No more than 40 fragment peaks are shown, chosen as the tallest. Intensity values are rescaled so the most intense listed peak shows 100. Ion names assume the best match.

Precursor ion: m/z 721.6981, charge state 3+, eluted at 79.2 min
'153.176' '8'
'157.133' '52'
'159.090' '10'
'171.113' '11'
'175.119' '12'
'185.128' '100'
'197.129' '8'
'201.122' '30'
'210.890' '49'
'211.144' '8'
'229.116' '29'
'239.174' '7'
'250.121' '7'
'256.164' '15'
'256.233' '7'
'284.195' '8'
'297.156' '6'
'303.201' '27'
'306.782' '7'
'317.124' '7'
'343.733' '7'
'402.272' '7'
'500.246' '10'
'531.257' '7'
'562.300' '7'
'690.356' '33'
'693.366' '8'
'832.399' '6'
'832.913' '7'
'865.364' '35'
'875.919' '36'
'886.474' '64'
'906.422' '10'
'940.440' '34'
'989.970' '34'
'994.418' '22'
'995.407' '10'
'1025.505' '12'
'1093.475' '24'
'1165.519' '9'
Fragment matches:
303.201,y3+ +GVK
402.272,y4+ +V
562.300,y5+ +C(+57.02)
690.356,y7+ +GA
886.474,y9+ +PV
693.366,y13++
832.399,y15++ +YD
875.919,y16++ +S
940.440,y17++ +E
989.970,y18++ +V
1025.505,y19++ +A
185.128,b2+ +IA
284.195,b3+ +V
157.133,a2+
171.113,internal AV
197.129,internal PV
201.122,internal VE-CO
229.116,internal VE
256.164,internal VGV
317.124,internal C(+57.02)VG
500.246,internal DDRI
Top candidate: IAVESYDDRIDPVGAC(+57.02)VGVK
Posterior probability: 0.99
Molecular formula: C93H151N25O32S | Monoisotopic mass: 2162.0678 Da | Precursor error: +2.2 ppm | Matched intensity: 68% | Bond coverage: 11 of 19 | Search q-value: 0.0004 | Order taken from the database: Y6-D7, D8-D11, P12-V13, G14-A15, G18-K20

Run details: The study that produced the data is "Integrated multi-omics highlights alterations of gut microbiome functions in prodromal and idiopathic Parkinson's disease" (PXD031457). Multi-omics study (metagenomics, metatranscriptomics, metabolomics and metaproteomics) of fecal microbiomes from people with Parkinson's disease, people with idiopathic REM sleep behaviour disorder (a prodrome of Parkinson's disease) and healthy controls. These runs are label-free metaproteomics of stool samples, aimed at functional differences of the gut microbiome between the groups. Sample conditions: organism: human gut metagenome; material: feces. Digested with trypsin. The instrument in this experiment was Q Exactive HF.